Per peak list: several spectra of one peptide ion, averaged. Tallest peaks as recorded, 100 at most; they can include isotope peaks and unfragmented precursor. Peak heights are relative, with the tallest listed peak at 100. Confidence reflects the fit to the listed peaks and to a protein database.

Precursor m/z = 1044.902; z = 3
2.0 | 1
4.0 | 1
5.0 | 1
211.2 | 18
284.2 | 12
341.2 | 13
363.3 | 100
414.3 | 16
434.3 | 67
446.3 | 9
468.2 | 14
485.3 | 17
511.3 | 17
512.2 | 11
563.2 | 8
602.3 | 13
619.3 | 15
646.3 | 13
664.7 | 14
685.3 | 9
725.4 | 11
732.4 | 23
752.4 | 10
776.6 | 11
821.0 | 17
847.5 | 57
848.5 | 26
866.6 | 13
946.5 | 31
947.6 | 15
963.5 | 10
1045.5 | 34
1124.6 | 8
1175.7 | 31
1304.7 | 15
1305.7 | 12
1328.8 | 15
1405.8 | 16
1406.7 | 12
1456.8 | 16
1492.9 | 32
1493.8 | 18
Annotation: 363.3 y3+; 434.3 y4+ or b4+; 602.3 b6-NH3+; 619.3 b6+; 776.6 b14-H2O++; 821.0 b15++; 847.5 y8+; 848.5 y8+ M+1; 866.6 b8+; 946.5 y9+; 947.6 y9+ M+1; 963.5 b9-H2O+; 1175.7 y11+; 1304.7 y12+; 1305.7 y12+ M+1; 1328.8 b12+; 1405.8 y13+; 1406.7 y13+ M+1; 1456.8 b13+; 1492.9 y14+
Match: AKL(+6)DANL(+6)KDFEAQLASTETQVGNELAPL(+6)K
Conf.: 90%
Mods: a heavy SILAC label on L3, a heavy SILAC label on L7 and a heavy SILAC label on L28
Chemical formula: C118[13C]18H224N36O47
Intensity explained: 65%
Source protein: High-affinity zinc uptake system protein ZnuA (znuA, P39172)
Protein positions: 171-199
Protein's organism: Escherichia coli

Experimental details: Species of origin: Escherichia coli. MS2 fragmentation method: HCD. Fragment tolerance: 0.5 m/z.